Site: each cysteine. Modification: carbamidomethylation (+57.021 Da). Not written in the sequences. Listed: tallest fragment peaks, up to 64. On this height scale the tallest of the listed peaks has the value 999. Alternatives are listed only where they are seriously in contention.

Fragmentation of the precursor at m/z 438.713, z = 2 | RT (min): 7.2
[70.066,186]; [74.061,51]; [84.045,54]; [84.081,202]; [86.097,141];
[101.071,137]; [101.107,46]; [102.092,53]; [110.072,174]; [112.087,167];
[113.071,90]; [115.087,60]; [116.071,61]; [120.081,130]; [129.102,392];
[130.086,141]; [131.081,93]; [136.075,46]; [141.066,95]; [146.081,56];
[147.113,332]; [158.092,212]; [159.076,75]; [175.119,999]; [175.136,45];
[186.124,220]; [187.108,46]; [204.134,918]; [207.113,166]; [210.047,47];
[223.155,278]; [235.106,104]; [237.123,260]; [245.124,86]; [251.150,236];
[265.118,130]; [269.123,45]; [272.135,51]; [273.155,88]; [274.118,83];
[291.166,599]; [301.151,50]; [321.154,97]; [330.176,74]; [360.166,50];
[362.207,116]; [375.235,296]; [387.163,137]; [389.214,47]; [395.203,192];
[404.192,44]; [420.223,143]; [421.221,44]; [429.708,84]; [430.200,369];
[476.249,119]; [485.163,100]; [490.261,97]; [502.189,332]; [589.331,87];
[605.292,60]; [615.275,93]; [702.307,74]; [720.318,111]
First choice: RDDDLSR (confidence 99%)
Mods: none | Backbone bonds with an ion: 6 of 6 | Protein: Cullin-1 (cul-1, Q17389) | Taxon: Caenorhabditis elegans | Observed mass: 875.411 Da | Order taken from the database: none
Fragment assignments: 86.097 -> imm. L/I | 112.087 -> imm. R-NH3 | 158.092 -> y1-NH3 | 175.119 -> y1 | 237.123 -> y4-NH3++ | 245.124 -> y2-NH3 | 272.135 -> b2 | 375.235 -> y3 | 387.163 -> b3 | 429.708 -> precursor-H2O++ | 430.200 -> precursor-NH3++ | 485.163 -> b4-NH3 | 490.261 -> y4 | 502.189 -> b4 | 605.292 -> y5 | 615.275 -> b5 | 702.307 -> b6 | 720.318 -> y6

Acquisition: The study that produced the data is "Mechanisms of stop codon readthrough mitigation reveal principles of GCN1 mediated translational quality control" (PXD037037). Species listed for the study: Caenorhabditis elegans and Homo sapiens. The proteins had been digested by trypsin. Fragmentation was carried out by HCD, with Q Exactive HF as the instrument.